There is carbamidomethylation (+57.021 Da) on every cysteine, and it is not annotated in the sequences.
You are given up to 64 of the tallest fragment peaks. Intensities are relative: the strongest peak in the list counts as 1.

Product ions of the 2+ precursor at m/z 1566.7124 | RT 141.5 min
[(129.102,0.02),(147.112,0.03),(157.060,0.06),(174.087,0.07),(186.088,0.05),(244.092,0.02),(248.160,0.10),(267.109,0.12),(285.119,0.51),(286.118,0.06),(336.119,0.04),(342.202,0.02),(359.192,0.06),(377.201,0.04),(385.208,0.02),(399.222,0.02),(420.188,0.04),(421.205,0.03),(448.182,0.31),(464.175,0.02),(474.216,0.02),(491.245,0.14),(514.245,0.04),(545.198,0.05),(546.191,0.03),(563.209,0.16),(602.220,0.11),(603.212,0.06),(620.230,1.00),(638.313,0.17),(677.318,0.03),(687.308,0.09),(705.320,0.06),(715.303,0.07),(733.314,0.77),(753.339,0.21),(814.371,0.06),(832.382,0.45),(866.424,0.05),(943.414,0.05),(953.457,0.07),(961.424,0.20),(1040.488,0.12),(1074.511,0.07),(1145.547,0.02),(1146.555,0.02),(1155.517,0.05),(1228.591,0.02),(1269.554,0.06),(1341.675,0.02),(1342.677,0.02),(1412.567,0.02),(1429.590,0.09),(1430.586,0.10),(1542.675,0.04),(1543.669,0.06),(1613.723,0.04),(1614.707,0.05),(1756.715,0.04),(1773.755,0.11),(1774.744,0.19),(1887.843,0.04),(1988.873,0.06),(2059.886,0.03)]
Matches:
* [Formyl]-AGQYDGLVELATICALCNDSSLDFNETK, 90%
PTMs: formylation on the N-terminus | Elemental formula: C132H206N34O50S2 | Matched intensity: 86% | Bonds covered: 23 of 27 | Source protein: Sarcoplasmic/endoplasmic reticulum calcium ATPase 1 (Atp2a1, Q8R429) | Protein positions: 404-431 | Precursor neutral mass: 3131.410 Da | Residues whose order the peaks leave open: A1-G2, T12-A15
Peak assignments: y1 147.112, y2 248.160, y3 377.201, y4 491.245, y5 638.313, y6 753.339, y7 866.424, y8 953.457, y9 1040.488, y10 1155.517, y11 1269.554, y12 1429.590, y13 1542.675, b2 157.060, b3 285.119, b4 448.182, b5 563.209, b6 620.230, b7 733.314, b8 832.382, b9 961.424, b10 1074.511, b11 1145.547, y1-H2O 129.102, y3-H2O 359.192, y4-NH3 474.216, y12-NH3 1412.567, y15-NH3 1756.715, b3-H2O 267.109, b5-H2O 545.198, b6-H2O 602.220, b7-H2O 715.303, b8-H2O 814.371, b9-H2O 943.414, b12-H2O 1228.591, b13-H2O 1341.675, a4 420.188, a7 705.320, internal GQ 186.088, internal NE 244.092, internal YDG 336.119, internal LVE 342.202, internal DGLV 385.208, internal GLVE 399.222, internal GQYD 464.175, b11 13C 1146.555, b13-H2O 13C 1342.677, y12 13C 1430.586, y13 13C 1543.669

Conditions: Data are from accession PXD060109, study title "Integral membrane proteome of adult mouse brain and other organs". Organism: Mus musculus. Sample details: genotype: wild type; material: skeletal muscle; extract: integral membrane fraction (carbonate-extracted); time: adult. Enzymatic digestion was performed using trypsin.